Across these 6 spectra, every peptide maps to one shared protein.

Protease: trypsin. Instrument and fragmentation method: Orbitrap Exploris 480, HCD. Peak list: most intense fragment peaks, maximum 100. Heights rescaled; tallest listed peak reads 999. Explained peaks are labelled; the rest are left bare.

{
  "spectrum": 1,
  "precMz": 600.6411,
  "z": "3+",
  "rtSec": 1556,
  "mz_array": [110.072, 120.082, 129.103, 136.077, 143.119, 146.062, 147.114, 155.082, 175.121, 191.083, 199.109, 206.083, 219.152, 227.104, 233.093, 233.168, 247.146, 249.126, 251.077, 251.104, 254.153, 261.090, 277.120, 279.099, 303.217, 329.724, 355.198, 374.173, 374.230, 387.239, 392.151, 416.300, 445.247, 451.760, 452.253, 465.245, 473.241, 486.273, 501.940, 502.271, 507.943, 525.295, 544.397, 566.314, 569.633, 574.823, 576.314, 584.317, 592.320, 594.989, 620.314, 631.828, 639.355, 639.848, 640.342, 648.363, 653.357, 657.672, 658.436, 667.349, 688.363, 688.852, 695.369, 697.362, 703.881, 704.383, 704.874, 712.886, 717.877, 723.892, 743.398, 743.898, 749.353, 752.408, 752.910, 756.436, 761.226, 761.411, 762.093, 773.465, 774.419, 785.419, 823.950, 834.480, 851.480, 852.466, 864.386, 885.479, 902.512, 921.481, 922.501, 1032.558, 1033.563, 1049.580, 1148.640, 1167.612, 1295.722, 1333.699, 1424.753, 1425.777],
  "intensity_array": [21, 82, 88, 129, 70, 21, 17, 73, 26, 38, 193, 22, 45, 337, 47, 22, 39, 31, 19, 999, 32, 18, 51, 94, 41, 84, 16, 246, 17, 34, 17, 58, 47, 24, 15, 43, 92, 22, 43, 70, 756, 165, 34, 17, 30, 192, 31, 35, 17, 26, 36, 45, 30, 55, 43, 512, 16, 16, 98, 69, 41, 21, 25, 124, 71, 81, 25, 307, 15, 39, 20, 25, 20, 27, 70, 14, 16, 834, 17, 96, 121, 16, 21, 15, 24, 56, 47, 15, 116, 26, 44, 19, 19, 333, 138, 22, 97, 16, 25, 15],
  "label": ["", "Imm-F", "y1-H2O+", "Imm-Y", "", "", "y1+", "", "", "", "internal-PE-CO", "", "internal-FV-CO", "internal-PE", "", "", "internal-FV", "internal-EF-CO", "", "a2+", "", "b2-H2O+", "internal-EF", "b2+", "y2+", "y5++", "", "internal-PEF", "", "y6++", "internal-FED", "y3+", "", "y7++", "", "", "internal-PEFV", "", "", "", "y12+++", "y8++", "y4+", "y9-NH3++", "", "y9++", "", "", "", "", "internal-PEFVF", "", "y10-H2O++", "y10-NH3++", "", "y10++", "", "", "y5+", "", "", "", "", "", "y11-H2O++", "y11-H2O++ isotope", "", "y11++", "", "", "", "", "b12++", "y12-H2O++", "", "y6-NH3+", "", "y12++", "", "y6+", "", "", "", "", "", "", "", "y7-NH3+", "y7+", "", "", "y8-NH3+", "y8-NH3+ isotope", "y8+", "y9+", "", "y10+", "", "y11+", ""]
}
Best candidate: DYPEFVFEDNKIRK (firm, 99%)

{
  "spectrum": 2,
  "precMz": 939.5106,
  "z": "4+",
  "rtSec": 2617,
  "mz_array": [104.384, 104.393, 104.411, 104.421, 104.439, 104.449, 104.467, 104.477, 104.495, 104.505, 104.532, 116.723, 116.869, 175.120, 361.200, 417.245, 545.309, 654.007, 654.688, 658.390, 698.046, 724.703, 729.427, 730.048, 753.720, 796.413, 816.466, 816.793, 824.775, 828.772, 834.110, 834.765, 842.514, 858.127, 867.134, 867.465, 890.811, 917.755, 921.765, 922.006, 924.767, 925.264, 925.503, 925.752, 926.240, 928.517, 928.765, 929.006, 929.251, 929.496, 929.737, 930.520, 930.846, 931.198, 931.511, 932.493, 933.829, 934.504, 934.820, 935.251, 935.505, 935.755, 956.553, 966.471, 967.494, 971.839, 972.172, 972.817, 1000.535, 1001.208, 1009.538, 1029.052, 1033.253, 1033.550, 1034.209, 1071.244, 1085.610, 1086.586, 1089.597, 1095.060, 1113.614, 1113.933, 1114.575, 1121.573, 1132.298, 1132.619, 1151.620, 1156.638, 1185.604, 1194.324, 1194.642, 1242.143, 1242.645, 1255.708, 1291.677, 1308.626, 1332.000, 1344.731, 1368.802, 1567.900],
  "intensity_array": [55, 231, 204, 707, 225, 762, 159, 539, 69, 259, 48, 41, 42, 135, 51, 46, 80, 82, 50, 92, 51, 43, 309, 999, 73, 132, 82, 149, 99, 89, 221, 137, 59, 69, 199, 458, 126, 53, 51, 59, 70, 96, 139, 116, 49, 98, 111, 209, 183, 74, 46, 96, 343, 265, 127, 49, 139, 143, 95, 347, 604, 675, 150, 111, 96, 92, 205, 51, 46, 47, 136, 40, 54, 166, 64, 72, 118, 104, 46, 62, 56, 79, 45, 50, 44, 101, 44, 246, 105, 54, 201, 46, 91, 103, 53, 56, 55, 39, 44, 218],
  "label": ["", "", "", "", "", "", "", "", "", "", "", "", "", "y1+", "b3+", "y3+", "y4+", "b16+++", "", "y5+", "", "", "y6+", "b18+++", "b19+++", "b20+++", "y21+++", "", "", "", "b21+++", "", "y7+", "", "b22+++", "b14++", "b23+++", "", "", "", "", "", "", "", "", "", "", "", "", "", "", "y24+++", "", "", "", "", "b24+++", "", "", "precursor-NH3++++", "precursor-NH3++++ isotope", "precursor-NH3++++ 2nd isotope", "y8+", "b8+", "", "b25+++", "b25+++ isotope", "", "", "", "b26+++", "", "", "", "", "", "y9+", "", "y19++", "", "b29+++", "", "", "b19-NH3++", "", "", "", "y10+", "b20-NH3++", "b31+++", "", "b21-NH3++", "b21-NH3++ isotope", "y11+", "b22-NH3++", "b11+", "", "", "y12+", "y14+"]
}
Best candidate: FGREFTVEVNEIRRPEIDAQLVAENIALQLER (firm, 99%)

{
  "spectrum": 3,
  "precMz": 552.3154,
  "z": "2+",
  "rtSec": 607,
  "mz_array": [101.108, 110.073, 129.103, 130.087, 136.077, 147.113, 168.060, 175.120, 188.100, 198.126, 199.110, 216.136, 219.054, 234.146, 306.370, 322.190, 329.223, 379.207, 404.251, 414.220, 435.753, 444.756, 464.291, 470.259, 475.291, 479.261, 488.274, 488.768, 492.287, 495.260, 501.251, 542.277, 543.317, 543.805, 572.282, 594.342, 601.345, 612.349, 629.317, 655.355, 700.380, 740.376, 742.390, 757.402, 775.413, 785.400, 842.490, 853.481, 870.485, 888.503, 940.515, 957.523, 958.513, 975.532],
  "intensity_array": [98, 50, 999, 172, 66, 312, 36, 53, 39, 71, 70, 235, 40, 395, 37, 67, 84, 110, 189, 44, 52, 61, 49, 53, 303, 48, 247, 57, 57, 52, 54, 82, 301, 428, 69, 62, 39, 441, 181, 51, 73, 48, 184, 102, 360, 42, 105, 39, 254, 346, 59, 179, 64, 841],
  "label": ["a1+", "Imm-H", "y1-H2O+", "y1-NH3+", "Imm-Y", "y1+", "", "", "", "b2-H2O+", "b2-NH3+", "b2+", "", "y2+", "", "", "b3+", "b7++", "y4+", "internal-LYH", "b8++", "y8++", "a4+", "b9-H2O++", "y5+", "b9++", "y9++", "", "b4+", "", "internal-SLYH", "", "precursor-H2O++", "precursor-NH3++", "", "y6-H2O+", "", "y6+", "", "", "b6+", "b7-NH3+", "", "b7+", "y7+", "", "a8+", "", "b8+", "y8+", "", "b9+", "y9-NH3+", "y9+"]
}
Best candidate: KSLYHAGISK (firm, 99%)

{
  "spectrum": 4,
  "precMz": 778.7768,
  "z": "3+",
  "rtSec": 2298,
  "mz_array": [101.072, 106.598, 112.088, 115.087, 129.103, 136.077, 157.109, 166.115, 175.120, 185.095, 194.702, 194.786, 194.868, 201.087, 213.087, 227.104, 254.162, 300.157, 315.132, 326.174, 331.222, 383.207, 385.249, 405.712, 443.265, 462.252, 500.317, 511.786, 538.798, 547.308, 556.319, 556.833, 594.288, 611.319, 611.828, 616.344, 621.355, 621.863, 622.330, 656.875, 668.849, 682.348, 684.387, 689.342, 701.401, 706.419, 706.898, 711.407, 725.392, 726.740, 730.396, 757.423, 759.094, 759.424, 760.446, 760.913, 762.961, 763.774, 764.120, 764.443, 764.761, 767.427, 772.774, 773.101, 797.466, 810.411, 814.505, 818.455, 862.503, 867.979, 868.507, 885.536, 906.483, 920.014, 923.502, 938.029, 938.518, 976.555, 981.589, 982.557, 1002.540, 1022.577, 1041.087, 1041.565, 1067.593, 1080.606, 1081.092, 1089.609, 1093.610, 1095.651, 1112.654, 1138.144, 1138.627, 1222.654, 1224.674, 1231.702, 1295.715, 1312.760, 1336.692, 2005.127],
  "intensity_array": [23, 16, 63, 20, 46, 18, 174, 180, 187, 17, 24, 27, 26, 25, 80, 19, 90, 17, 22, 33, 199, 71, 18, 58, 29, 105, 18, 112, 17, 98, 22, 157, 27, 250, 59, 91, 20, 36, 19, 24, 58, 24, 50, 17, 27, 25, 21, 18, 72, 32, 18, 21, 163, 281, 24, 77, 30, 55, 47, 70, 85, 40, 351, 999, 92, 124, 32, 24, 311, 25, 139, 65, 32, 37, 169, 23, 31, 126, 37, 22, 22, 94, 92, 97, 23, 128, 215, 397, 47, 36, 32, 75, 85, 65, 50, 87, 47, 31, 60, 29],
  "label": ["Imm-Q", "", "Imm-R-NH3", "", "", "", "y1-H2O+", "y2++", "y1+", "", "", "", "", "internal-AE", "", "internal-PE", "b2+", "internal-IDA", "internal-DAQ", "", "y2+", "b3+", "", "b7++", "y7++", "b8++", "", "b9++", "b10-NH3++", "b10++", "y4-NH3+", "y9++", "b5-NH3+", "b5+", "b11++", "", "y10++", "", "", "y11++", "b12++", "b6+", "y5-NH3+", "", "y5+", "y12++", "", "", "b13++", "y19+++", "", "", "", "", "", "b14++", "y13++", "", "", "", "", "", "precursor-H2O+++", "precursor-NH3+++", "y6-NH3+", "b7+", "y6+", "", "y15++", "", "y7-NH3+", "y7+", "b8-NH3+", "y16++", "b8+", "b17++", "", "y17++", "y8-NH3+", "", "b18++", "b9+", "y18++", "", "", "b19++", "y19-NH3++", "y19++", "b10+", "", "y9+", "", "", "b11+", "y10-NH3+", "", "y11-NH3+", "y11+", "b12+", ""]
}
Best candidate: RPEIDAQLVAENIALQLERR (firm, 99%)

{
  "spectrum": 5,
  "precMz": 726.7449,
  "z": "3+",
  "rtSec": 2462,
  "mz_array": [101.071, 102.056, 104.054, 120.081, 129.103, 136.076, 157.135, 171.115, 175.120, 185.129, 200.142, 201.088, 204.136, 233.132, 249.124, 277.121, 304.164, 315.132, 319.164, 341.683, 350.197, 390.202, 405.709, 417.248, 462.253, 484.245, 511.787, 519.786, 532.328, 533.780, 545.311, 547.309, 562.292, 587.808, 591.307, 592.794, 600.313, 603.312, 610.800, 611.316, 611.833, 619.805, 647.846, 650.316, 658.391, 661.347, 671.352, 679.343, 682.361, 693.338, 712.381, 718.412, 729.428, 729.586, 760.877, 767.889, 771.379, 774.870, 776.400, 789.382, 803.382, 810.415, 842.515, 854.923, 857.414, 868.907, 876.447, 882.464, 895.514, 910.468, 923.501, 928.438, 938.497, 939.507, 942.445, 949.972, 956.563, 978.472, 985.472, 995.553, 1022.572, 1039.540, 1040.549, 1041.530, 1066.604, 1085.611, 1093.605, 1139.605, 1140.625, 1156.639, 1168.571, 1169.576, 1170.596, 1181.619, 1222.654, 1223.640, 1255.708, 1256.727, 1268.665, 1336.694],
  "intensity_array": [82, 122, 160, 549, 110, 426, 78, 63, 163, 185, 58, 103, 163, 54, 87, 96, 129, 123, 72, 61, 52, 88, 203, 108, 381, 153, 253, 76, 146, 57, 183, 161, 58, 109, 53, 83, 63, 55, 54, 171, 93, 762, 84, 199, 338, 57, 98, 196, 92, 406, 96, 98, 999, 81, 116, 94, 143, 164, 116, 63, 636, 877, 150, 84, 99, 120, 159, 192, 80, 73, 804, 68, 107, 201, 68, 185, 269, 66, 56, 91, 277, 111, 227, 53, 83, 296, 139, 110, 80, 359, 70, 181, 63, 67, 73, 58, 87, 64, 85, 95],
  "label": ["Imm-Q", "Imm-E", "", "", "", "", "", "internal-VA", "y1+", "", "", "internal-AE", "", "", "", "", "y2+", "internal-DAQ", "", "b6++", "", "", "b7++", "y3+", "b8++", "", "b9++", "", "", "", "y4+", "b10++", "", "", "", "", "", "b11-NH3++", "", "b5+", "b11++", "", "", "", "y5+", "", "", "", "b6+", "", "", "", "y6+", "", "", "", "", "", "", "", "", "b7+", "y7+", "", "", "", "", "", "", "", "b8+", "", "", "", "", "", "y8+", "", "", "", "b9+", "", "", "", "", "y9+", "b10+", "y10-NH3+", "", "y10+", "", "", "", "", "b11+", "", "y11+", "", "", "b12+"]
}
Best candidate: RPEIDAQLVAENIALQLER (good, 90%)
Likely interfering peptide: LAVETGYWPLFR, charge 2, m/z 726.39; its peaks: b2+ 185.13, y4+ 532.33, y5+ 718.41, y7+ 938.50, y8+ 1039.54

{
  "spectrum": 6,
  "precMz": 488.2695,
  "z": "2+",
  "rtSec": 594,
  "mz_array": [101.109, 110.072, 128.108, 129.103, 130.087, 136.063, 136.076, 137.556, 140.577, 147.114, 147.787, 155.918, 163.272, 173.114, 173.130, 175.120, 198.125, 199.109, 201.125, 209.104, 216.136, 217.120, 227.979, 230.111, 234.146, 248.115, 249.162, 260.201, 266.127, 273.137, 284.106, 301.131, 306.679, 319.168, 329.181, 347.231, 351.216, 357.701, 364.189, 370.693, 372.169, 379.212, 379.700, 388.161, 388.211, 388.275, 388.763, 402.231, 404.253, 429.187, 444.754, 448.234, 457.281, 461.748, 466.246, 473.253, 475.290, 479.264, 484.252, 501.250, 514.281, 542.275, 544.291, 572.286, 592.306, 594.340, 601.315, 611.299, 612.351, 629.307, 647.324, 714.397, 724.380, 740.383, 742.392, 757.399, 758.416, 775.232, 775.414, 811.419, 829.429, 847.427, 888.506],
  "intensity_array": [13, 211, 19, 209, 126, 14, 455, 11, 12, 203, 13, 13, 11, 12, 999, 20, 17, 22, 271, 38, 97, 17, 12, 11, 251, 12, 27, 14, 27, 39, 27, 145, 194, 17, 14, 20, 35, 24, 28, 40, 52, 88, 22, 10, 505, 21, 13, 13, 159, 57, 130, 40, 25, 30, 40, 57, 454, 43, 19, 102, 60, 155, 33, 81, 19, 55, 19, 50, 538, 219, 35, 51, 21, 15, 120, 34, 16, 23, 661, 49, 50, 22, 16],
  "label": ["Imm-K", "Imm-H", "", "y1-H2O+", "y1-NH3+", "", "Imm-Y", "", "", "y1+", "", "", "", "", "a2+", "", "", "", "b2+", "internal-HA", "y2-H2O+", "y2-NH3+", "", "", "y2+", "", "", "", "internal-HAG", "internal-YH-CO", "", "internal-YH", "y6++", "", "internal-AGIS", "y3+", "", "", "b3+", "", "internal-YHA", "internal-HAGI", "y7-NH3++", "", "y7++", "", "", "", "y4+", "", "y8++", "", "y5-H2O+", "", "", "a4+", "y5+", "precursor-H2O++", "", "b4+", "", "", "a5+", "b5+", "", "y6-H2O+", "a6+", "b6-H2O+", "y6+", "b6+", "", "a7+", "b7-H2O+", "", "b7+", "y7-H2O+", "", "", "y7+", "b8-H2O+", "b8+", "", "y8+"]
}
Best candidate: SLYHAGISK (firm, 99%)

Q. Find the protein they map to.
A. Small ribosomal subunit protein uS3 (rpsC, A0A4P6HMI5, Solidesulfovibrio carbinolicus).

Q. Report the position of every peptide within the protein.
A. DYPEFVFEDNKIRK (27-40), KSLYHAGISK (44-53), SLYHAGISK (45-53), FGREFTVEVNEIRRPEIDAQLVAENIALQLER (94-125), RPEIDAQLVAENIALQLER (107-125), RPEIDAQLVAENIALQLERR (107-126).

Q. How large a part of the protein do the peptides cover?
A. 57 of 213 residues covered (27%).